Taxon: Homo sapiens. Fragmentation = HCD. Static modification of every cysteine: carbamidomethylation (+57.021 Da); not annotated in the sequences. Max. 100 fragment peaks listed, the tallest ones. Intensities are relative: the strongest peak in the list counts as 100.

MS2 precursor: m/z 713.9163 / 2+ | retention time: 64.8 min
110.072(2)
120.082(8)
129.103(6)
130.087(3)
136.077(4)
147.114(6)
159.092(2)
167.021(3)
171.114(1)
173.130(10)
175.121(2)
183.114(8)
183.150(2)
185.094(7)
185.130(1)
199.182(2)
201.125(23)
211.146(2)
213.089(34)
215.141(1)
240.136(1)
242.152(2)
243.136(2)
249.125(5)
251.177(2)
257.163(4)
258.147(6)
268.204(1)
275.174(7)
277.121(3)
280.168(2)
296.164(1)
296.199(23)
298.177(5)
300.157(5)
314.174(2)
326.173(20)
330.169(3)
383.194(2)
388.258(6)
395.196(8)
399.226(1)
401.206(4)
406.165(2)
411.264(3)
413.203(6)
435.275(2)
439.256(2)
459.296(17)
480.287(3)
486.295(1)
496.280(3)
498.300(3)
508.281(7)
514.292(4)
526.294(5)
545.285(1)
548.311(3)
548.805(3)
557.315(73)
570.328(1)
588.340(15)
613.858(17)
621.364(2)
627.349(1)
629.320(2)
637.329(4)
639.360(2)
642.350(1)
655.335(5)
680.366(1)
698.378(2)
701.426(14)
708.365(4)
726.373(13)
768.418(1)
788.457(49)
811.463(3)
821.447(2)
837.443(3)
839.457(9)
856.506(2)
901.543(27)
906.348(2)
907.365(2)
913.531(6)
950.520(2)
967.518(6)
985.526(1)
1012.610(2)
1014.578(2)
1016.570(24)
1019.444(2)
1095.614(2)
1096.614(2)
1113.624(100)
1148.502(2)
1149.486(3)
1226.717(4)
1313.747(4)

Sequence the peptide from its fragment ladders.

For precursor m/z 713.9163 and charge 2+: neutral mass 1425.818 Da.

y series, read from the C-terminus, beginning at water plus a proton (19.018):
y1 147.114: +128.096 = K
y2 275.174: +128.060 = Q
y3 388.258: +113.084 = L/I
y4 459.296: +71.038 = A
y5 588.340: +129.044 = E
y6 701.426: +113.086 = L/I
y7 788.457: +87.031 = S
y8 901.543: +113.086 = L/I
y9 1016.570: +115.027 = D
y10 1113.624: +97.054 = P
y11 1226.717: +113.093 = L/I
y12 1313.747: +87.030 = S
Final y -> MH+: 113.08 = L/I

b ions, from the N-terminus, starting at a proton (1.007):
b2 201.125: +200.118 = a gap that could be L/I + S, or T + V
b4 411.264: +210.139 = a gap that could be L/I + P
b5 526.294: +115.030 = D

Peptide: LSLPDISLEALQK | calculated mass: 1425.808 Da. These steps cannot tell L from I.

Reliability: confident
Explained peaks:
y10+	1113.624
y10++	557.315
y7+	788.457
PD internal	213.089
y8+	901.543
y9+	1016.570
b3-H2O+	296.199
b2+	201.125
LPD internal	326.173
y11++	613.858
y4+	459.296
y5+	588.340
y6+	701.426
a2+	173.130
b2-H2O+	183.114
PD-CO internal	185.094
y2+	275.174
b5-H2O+	508.281
y1+	147.114
y2-NH3+	258.147
y1-H2O+	129.103
y3+	388.258
SLPD internal	413.203
b5+	526.294
PDISLE internal	655.335
SLP internal	298.177
SLEA internal	401.206
y12+	1313.747
y11+	1226.717
y2-H2O+	257.163
b4+	411.264
y1-NH3+	130.087
y10-H2O++	548.311
SLE internal	330.169
y10-NH3++	548.805
y10-H2O+ M+1	1096.614
LP internal	211.146
LP-CO internal	183.150
LEA internal	314.174
y10-H2O+	1095.614
LQ internal	242.152
LPDI internal	439.256
b9-H2O+	950.520
SLP-H2O internal	280.168
b6-H2O+	621.364
LE internal	243.136
LE-CO internal	215.141
y5-H2O+	570.328
AL internal	185.130
LEA-H2O internal	296.164